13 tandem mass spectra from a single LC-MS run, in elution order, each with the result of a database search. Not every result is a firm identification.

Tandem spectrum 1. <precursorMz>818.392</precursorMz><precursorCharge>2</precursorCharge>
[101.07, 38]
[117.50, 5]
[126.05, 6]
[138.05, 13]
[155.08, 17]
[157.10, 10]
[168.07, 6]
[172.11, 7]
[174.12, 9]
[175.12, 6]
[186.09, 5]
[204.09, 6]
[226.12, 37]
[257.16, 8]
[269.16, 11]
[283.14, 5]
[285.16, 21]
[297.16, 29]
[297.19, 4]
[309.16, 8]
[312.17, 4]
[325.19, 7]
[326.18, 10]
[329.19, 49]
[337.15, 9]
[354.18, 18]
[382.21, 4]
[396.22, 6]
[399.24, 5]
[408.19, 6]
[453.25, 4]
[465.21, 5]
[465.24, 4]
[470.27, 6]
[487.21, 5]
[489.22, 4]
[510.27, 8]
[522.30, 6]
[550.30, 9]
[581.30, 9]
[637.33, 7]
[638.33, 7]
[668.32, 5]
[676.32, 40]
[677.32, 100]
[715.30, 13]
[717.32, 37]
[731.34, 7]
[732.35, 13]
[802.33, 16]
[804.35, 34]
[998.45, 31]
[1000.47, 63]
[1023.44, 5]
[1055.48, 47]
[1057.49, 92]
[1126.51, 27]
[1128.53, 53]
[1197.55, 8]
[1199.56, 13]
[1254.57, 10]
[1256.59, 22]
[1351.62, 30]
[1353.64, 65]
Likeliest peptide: VGQPGAAGPVS(-h2o)PM(ox)C(cam)PGR
Confidence: 35%
Next best: VGQPGAAGP(ox)VS(-h2o)PMC(cam)PGR (prob. 10%); VGQPGAAGPVS(-h2o)P(ox)MC(cam)PGR (prob. 5%)
Ions assigned (first sequence):
101.07 → imm Q
157.10 → b2
175.12 → y1
226.12 → int(PGA)
257.16 → a3
283.14 → int(GQP)
285.16 → b3
297.16 → int(PGAA)
312.17 → y3-NH3
325.19 → int(AGPV)
329.19 → y3
354.18 → int(QPGA)
382.21 → b4
489.22 → y4
510.27 → b6
581.30 → b7
638.33 → b8
676.32 → y14++
731.34 → y15-H2O++
802.33 → y7
998.45 → y9
1055.48 → y10
1126.51 → y11
1197.55 → y12
1254.57 → y13
1351.62 → y14

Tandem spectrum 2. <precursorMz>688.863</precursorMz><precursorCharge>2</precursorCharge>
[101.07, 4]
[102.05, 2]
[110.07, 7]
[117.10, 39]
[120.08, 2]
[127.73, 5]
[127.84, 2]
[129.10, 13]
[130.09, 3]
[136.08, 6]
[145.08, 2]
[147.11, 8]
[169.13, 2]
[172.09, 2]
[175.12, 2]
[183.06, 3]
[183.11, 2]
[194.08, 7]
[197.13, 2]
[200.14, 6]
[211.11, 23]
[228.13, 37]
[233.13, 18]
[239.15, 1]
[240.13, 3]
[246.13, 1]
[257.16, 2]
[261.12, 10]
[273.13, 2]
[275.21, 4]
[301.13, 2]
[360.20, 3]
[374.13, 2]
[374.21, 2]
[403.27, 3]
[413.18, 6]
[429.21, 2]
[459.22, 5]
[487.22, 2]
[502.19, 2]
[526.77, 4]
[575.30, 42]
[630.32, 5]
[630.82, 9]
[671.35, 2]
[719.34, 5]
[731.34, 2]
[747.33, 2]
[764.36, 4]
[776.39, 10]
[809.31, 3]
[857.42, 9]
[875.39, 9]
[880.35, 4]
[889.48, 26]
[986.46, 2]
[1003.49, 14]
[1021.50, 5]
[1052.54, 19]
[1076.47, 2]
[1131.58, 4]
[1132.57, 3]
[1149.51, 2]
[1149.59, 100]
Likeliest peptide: VQPYLD(-h2o)EFQKK
Confidence: 65%
Next best: VQPYLDE(-h2o)FQKK (prob. 25%)
Ions assigned (first sequence):
101.07 → imm Q
102.05 → imm E
120.08 → imm F
129.10 → y1-H2O
130.09 → y1-NH3
136.08 → imm Y
147.11 → y1
200.14 → a2
211.11 → b2-NH3
228.13 → b2
233.13 → int(PY-CO)
257.16 → int(QK)
261.12 → int(PY)
275.21 → y2
374.13 → int(D(-h2o)EF)
374.21 → int(PYL)
403.27 → y3
487.22 → int(LD(-h2o)EF)
502.19 → int(D(-h2o)EFQ)
526.77 → y8++
575.30 → y9++
630.32 → y10-H2O++
630.82 → y10-NH3++
747.33 → int(PYLD(-h2o)EF)
776.39 → y6
889.48 → y7
1052.54 → y8
1131.58 → y9-H2O
1132.57 → y9-NH3
1149.59 → y9

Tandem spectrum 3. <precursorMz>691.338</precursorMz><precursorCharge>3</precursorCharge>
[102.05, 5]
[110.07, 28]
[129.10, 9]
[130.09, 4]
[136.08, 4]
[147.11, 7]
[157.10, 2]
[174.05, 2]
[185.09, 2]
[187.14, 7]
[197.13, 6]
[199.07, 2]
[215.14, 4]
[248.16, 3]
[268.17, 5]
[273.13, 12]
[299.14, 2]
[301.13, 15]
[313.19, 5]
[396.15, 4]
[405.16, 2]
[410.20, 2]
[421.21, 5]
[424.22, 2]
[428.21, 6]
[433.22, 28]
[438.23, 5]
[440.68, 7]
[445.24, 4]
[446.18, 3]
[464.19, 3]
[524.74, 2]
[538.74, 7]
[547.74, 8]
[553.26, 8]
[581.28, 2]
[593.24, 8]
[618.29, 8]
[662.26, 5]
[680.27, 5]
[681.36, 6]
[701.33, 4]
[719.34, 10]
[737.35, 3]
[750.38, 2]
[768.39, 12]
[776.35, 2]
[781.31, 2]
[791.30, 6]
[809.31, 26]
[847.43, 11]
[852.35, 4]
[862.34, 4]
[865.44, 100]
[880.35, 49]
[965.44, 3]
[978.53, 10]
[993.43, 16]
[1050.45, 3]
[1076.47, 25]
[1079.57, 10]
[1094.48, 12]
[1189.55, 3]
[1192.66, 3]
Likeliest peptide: HYYESEALTIPSKDW(kyn)TK
Confidence: 90%
Next best: none found
Chemical formula: C94H138N22O31; Calculated mass: 2070.9898 Da; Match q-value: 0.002; Order not fixed by the main ion series: H1-Y2
Ions assigned:
102.05 → imm E
110.07 → imm H
129.10 → y1-H2O
130.09 → y1-NH3
136.08 → imm Y
147.11 → y1
157.10 → int(PS-CO)
185.09 → int(PS)
187.14 → int(LT-CO)
197.13 → int(LT-H2O)
215.14 → int(LT)
248.16 → y2
273.13 → a2
301.13 → b2
313.19 → int(PSK)
396.15 → b6-H2O++
405.16 → b6++
421.21 → y3-NH3
424.22 → y7-H2O++
428.21 → int(PSKD)
433.22 → y7++
438.23 → y3
440.68 → b7++
446.18 → b3-H2O
464.19 → b3
538.74 → b9-H2O++
547.74 → b9++
553.26 → y4
593.24 → b4
618.29 → int(PSKDW(kyn))
662.26 → b5-H2O
680.27 → b5
681.36 → y5
719.34 → int(PSKDW(kyn)T)
750.38 → y6-H2O
768.39 → y6
781.31 → a6
791.30 → b6-H2O
809.31 → b6
847.43 → y7-H2O
852.35 → a7
862.34 → b7-H2O
865.44 → y7
880.35 → b7
965.44 → a8
978.53 → y8
993.43 → b8
1076.47 → b9-H2O
1079.57 → y9
1094.48 → b9
1189.55 → b10-H2O
1192.66 → y10

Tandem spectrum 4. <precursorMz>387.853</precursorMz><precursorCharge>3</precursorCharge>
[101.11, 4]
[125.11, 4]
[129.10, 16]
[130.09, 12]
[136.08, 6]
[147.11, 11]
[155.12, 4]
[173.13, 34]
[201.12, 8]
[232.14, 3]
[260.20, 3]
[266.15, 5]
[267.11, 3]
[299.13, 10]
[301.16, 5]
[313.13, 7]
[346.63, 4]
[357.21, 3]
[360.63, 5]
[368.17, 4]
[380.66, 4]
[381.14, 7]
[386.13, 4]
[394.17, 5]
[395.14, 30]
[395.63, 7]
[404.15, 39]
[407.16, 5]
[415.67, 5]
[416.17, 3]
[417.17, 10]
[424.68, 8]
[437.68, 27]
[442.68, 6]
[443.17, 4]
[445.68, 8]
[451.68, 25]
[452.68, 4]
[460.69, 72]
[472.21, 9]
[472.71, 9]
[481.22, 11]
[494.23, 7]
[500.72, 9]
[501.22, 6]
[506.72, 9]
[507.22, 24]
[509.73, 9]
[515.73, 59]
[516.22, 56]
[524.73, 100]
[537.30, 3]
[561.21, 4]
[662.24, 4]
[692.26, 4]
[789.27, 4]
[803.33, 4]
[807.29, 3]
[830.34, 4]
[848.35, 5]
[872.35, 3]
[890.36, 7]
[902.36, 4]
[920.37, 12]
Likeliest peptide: LSISGEYNLK and a calcium ion in place of two protons (+37.947 Da), position not fixed by the fragments
Confidence: 90%
Next best: none found
Ions assigned:
101.11 → imm K
129.10 → y1-H2O
130.09 → y1-NH3
136.08 → imm Y
147.11 → y1
173.13 → a2
201.12 → b2
260.20 → y2
357.21 → y3-NH3
415.67 → y7-H2O++
416.17 → y7-NH3++
424.68 → y7++
472.21 → y8-H2O++
472.71 → y8-NH3++
481.22 → y8++
515.73 → y9-H2O++
516.22 → y9-NH3++
524.73 → y9++
537.30 → y4
830.34 → y7-H2O
848.35 → y7
902.36 → b8

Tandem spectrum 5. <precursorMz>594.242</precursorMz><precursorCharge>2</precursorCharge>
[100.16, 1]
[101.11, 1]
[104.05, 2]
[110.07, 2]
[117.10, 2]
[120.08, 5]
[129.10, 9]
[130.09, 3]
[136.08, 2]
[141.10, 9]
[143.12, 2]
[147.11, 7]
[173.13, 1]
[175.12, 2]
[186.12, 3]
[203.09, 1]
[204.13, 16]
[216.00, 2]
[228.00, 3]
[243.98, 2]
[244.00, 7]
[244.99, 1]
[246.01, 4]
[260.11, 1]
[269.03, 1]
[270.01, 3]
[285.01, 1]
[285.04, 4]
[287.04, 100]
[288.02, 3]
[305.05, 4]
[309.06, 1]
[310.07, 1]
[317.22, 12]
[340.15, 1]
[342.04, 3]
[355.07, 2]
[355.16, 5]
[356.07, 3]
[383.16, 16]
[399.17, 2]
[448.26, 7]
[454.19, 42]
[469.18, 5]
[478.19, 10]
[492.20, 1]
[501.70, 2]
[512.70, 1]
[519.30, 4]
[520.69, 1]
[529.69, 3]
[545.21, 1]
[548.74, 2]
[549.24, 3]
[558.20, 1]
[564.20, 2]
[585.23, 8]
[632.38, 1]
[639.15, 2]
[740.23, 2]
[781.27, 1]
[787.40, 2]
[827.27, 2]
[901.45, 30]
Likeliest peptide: VC(cam)NELAMLGK with an iron(III) ion in place of three protons (+52.911 Da); the site is not settled
Confidence: 90%
Next best: none found
Ions assigned:
101.11 → imm K
104.05 → imm M
129.10 → y1-H2O
130.09 → y1-NH3
147.11 → y1
186.12 → y2-H2O
204.13 → y2
260.11 → b2
317.22 → y3
448.26 → y4
519.30 → y5
585.23 → precursor-H2O++
632.38 → y6
740.23 → b6

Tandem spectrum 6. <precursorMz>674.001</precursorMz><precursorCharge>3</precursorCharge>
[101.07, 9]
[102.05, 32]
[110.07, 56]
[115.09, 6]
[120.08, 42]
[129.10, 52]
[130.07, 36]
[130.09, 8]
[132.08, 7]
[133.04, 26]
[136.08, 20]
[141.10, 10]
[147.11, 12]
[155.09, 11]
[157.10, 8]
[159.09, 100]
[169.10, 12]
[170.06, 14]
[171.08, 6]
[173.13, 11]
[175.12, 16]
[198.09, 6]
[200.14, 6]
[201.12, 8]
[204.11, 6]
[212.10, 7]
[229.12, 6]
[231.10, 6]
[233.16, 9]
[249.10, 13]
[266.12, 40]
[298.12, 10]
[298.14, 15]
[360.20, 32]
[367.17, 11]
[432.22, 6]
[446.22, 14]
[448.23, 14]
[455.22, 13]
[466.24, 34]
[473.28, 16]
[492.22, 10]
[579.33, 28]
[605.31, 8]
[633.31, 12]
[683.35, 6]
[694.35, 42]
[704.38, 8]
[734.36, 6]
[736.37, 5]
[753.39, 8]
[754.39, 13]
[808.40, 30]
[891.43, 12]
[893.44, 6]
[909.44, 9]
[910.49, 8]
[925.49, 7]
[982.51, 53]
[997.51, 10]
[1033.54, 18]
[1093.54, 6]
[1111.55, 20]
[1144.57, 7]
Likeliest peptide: HQTVLDNTEGKNPAE(-h2o)WAK
Confidence: 80%
Next best: none found
Ions assigned:
101.07 → imm Q
102.05 → imm E
110.07 → imm H
129.10 → y1-H2O
130.09 → y1-NH3
141.10 → int(PA-CO)
147.11 → y1
159.09 → imm W
169.10 → int(PA)
200.14 → y2-H2O
201.12 → y2-NH3
212.10 → int(NP)
229.12 → int(LD)
231.10 → int(TE)
249.10 → b2-NH3
266.12 → b2
298.12 → int(E(-h2o)W)
367.17 → b3
446.22 → b8-H2O++
448.23 → b4-H2O
455.22 → b8++
466.24 → b4
579.33 → b5
683.35 → y6
694.35 → b6
808.40 → b7
891.43 → b8-H2O
909.44 → b8
925.49 → y8
982.51 → y9
1093.54 → y10-H2O
1111.55 → y10

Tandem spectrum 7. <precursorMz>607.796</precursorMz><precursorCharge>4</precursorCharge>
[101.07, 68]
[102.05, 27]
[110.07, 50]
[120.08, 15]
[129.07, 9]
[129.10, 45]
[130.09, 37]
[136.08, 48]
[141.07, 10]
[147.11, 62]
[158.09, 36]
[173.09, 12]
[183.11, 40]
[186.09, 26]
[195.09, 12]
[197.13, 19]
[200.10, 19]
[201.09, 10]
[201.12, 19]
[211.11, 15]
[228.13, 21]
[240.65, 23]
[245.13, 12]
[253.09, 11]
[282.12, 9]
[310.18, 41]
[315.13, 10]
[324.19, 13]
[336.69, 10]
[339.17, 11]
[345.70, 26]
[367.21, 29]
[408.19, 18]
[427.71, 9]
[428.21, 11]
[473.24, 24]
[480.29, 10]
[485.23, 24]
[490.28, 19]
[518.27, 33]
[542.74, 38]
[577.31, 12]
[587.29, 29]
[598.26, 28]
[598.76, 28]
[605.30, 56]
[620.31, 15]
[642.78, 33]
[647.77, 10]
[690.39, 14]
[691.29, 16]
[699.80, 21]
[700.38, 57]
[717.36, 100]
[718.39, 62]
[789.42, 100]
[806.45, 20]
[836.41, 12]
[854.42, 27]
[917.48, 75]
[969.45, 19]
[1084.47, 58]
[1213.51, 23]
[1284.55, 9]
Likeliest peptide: EVLGHSIAQLNAEN(-nh3)DHPFYYK
Confidence: 35%
Next best: none found
Ions assigned:
101.07 → imm Q
102.05 → a1
110.07 → imm H
120.08 → imm F
129.10 → y1-H2O
130.09 → y1-NH3
136.08 → imm Y
147.11 → y1
158.09 → int(NA-CO)
173.09 → int(AE-CO)
186.09 → int(NA)
195.09 → int(GH)
200.10 → int(AQ)
201.09 → int(AE)
201.12 → a2
211.11 → b2-H2O
228.13 → int(LN)
245.13 → int(PF)
253.09 → int(DH)
282.12 → int(GHS)
310.18 → y2
315.13 → int(NAE)
324.19 → b3-H2O
408.19 → int(PFY)
427.71 → y6++
428.21 → int(LNAE)
473.24 → y3
485.23 → y7++
518.27 → b5-H2O
598.26 → y9++
598.76 → y9++ isotope
605.30 → b6-H2O
620.31 → y4
717.36 → y5
718.39 → b7-H2O
789.42 → b8-H2O
854.42 → y6
917.48 → b9-H2O
969.45 → y7

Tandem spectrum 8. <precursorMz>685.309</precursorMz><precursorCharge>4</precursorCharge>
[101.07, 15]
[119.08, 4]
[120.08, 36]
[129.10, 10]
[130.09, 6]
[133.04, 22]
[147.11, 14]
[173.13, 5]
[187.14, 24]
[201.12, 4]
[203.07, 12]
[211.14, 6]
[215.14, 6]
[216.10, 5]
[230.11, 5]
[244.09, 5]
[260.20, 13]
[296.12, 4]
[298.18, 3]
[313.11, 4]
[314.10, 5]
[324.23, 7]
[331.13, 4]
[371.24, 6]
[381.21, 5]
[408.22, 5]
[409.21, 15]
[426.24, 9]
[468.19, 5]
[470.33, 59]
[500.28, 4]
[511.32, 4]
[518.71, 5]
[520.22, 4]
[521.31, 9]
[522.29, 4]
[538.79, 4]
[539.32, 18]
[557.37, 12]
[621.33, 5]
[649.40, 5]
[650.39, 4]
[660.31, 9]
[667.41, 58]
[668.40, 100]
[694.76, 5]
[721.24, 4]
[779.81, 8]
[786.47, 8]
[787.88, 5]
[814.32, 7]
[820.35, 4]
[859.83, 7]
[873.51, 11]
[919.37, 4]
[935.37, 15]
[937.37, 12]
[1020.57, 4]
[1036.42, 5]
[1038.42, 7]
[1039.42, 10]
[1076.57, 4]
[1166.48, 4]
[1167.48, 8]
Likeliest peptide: TLREC(cam)C(cam)DTQDSVAC(cam)FSTQSPLLK + a sodium ion in place of a proton (+21.982 Da) (site open)
Confidence: 90%
Next best: none found
Ions assigned:
101.07 → imm Q
120.08 → imm F
129.10 → y1-H2O
130.09 → y1-NH3
133.04 → imm C(cam)
147.11 → y1
187.14 → y3++
211.14 → int(PL)
215.14 → b2
216.10 → int(QS)
230.11 → int(TQ)
260.20 → y2
298.18 → int(SPL)
324.23 → int(PLL)
371.24 → b3
426.24 → int(QSPL)
468.19 → b7++
470.33 → y4
500.28 → b4
518.71 → b8++
557.37 → y5
660.31 → b5
667.41 → y6-H2O
668.40 → y6-NH3
694.76 → b11++
779.81 → b13++
786.47 → y7
787.88 → y14++
820.35 → b6
859.83 → b14++
873.51 → y8
935.37 → b7
1020.57 → y9
1036.42 → b8

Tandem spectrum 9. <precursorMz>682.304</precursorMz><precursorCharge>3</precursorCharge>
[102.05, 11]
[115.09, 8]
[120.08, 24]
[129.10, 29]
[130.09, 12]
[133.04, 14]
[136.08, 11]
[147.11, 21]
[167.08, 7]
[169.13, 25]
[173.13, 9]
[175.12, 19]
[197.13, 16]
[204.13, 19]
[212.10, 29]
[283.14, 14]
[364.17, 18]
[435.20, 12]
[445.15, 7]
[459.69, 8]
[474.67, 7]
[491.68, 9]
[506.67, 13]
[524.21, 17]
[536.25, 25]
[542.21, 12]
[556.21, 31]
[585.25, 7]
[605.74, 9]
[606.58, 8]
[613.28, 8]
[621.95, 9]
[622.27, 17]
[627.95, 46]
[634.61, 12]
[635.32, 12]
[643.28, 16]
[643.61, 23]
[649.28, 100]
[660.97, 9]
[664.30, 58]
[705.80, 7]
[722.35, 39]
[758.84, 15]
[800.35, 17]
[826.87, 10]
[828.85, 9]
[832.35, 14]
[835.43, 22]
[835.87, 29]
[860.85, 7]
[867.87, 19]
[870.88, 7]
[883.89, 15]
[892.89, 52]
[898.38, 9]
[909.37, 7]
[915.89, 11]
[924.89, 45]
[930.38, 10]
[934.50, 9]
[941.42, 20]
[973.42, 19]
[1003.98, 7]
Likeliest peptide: VPNAM(ox)SVNDEVLSVTAC(cam)GK, carrying a calcium ion in place of two protons (+37.947 Da) at an undetermined site
Confidence: 90%
Next best: none found
Ions assigned:
102.05 → imm E
129.10 → y1-H2O
130.09 → y1-NH3
133.04 → imm C(cam)
147.11 → y1
169.13 → a2
197.13 → b2
204.13 → y2
283.14 → int(PNA)
364.17 → y3
435.20 → y4
536.25 → y5
635.32 → y6
649.28 → y18+++
660.97 → precursor-CH4SO+++
722.35 → y7
758.84 → y14++
800.35 → y15-CH4SO++
832.35 → y15++
835.43 → y8
835.87 → y16-CH4SO++
867.87 → y16++
892.89 → y17-CH4SO++
915.89 → y17-H2O++
924.89 → y17++
934.50 → y9
941.42 → y18-CH4SO++
973.42 → y18++

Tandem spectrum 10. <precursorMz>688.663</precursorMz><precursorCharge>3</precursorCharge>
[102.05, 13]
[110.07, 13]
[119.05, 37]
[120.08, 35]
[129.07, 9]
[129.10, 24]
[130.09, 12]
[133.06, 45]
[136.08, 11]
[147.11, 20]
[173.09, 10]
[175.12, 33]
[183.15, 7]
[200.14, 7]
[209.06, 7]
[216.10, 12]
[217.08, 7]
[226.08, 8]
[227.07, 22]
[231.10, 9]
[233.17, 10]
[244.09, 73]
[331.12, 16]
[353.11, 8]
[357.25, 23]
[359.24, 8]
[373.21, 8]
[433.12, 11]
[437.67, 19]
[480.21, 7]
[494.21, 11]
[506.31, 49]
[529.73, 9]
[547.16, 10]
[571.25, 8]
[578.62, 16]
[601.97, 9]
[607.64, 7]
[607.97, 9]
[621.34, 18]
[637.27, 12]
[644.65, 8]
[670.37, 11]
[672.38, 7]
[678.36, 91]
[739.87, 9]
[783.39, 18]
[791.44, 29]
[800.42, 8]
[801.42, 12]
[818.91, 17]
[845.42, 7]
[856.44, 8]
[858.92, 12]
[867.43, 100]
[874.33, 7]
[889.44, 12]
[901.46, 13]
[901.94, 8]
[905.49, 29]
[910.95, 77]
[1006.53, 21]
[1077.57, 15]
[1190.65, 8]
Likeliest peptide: DQSPASHEIATNLGDFALR and a sodium ion in place of a proton (+21.982 Da), position not fixed by the fragments
Confidence: 45%
Next best: DQSPASHEIATNLGDFAIR + a sodium ion in place of a proton (+21.982 Da) (site open) (prob. 45%)
Ions assigned (first sequence):
110.07 → imm H
120.08 → imm F
173.09 → int(AT)
175.12 → y1
216.10 → a2
226.08 → b2-H2O
227.07 → b2-NH3
244.09 → b2
331.12 → b3
359.24 → y3
437.67 → b8++
494.21 → b9++
506.31 → y4
529.73 → b10++
571.25 → b11-H2O++
578.62 → y16+++
607.64 → y17+++
607.97 → y17+++ isotope
621.34 → y5
637.27 → b12++
678.36 → y6
739.87 → y13++
783.39 → y14++
791.44 → y7
818.91 → y15++
858.92 → y16-NH3++
867.43 → y16++
874.33 → b8
901.94 → y17-H2O++
905.49 → y8
910.95 → y17++
1006.53 → y9
1077.57 → y10
1190.65 → y11

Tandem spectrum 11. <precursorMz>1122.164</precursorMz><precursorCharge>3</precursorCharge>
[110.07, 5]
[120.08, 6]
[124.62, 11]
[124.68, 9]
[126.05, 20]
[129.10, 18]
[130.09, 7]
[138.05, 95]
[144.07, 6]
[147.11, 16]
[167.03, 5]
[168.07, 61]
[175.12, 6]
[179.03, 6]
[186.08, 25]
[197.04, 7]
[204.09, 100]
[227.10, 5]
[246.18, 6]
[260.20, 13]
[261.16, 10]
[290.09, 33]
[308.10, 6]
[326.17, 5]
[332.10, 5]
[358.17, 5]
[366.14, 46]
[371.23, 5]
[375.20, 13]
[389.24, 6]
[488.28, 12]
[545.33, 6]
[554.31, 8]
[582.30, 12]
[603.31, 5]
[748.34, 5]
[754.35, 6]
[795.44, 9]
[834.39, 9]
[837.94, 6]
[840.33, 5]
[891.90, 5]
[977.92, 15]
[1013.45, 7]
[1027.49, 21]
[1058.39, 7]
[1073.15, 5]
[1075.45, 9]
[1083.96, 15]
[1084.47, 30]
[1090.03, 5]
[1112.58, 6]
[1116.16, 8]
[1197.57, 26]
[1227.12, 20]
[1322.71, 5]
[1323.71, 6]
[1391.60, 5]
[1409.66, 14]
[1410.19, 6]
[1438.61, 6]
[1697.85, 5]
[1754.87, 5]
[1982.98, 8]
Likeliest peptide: FPSLHGDC(cam)VALPN(deam)GDDGEC(cam)RGNLFMDINNK with an M+1 precursor
Confidence: 90%
Next best: none found
Chemical formula: C141H215N41O49S3; Calculated mass: 3362.4754 Da; Order not fixed by the main ion series: F1-H5, G6-D7, C8-V9, A10-L11, P12-N13, G14-D15, G17-M25
Ions assigned:
110.07 → imm H
120.08 → imm F
129.10 → y1-H2O
130.09 → y1-NH3
147.11 → y1
261.16 → y2
326.17 → int(LPN(deam))
358.17 → y3-NH3
375.20 → y3
488.28 → y4
554.31 → a5
582.30 → b5
603.31 → y5
754.35 → b7
834.39 → y14++
891.90 → y15++
977.92 → y17++
1013.45 → b9
1075.45 → y19-NH3++
1083.96 → y19++
1084.47 → y19++ isotope
1116.16 → precursor-NH3+++
1197.57 → b11
1391.60 → y25++
1409.66 → b13
1438.61 → b26++

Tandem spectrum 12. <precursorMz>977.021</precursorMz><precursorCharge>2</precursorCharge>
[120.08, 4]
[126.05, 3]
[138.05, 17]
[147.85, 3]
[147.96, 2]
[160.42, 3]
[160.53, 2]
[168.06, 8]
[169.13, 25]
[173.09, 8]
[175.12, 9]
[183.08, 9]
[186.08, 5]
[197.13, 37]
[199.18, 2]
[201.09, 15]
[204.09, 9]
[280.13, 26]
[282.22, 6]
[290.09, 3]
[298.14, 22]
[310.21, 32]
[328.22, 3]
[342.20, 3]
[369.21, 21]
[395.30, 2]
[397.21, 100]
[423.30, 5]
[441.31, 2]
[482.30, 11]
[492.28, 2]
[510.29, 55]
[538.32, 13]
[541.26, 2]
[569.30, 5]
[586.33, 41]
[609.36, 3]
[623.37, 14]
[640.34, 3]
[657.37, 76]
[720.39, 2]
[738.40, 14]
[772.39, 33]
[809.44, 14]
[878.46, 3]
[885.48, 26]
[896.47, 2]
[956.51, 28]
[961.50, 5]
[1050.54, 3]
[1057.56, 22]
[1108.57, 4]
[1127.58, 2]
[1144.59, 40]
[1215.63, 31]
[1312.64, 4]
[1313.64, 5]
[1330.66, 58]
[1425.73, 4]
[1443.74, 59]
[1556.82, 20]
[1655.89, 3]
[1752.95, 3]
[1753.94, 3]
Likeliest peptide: (+26)-SSPVIIDASTAIDAPSNLR
Confidence: 90%
Next best: none found
Calculated mass: 1952.0215 Da; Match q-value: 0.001; Order not fixed by the main ion series: S1-S2, P15-L18
Ions assigned:
169.13 → int(PV-CO)
173.09 → a2
175.12 → y1
183.08 → b2-H2O
197.13 → int(PV)
201.09 → b2
280.13 → b3-H2O
298.14 → b3
310.21 → int(PVI)
342.20 → int(IID)
369.21 → a4
397.21 → b4
423.30 → int(PVII)
482.30 → a5
492.28 → b5-H2O
510.29 → b5
538.32 → int(PVIID)
569.30 → y5-NH3
586.33 → y5
609.36 → int(PVIIDA)
623.37 → b6
640.34 → y6-NH3
657.37 → y6
720.39 → b7-H2O
738.40 → b7
772.39 → y7
809.44 → b8
878.46 → b9-H2O
885.48 → y8
896.47 → b9
956.51 → y9
1050.54 → b11-H2O
1057.56 → y10
1127.58 → y11-NH3
1144.59 → y11
1215.63 → y12
1312.64 → y13-H2O
1313.64 → y13-H2O isotope
1330.66 → y13
1425.73 → y14-H2O
1443.74 → y14
1556.82 → y15
1655.89 → y16
1752.95 → y17
1753.94 → y17 isotope

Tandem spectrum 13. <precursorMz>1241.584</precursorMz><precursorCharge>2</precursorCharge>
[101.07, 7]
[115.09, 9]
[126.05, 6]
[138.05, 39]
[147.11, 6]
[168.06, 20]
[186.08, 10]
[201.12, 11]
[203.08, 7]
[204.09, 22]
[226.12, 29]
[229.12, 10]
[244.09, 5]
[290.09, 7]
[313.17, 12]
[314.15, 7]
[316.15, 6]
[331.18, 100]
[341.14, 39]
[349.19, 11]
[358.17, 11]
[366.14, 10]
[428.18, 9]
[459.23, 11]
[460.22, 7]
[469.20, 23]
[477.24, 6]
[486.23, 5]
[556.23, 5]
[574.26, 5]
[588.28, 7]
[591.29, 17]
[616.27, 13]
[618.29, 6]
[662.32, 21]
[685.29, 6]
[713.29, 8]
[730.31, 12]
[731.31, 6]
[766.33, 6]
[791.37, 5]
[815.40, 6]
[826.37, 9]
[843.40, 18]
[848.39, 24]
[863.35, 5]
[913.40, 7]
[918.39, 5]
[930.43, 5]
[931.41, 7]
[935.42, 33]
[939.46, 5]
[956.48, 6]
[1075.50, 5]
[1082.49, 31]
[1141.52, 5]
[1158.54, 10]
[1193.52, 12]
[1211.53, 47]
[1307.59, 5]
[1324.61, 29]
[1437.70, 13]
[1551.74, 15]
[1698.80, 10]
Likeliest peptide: DLSPQDQFNLIEFSGEANQW(ox)K
Confidence: 90%
Next best: none found
Chemical formula: C110H160N28O38; Calculated mass: 2481.1448 Da; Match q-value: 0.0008; Order not fixed by the main ion series: D1-L2, P4-Q7
Ions assigned:
101.07 → imm Q
147.11 → y1
201.12 → a2
226.12 → int(PQ)
229.12 → b2
244.09 → int(QD)
316.15 → b3
331.18 → y2-H2O
341.14 → int(PQD)
349.19 → y2
428.18 → int(SPQD)
459.23 → y3-H2O
460.22 → y3-NH3
469.20 → int(PQDQ)
477.24 → y3
574.26 → y4-NH3
591.29 → y4
616.27 → int(PQDQF)
662.32 → y5
730.31 → int(PQDQFN)
766.33 → b7-H2O
791.37 → y6
848.39 → y7
913.40 → b8-H2O
918.39 → y8-NH3
931.41 → b8
935.42 → y8
1075.50 → y18-NH3++
1082.49 → y9
1141.52 → b10-NH3
1158.54 → b10
1193.52 → y10-H2O
1211.53 → y10
1307.59 → y11-NH3
1324.61 → y11
1437.70 → y12
1551.74 → y13
1698.80 → y14

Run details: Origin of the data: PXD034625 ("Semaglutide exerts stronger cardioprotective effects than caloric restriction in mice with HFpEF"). The sample was taken from Mus musculus. Sample details: material: blood plasma. Proteolysis was carried out with trypsin. Fragmentation by HCD.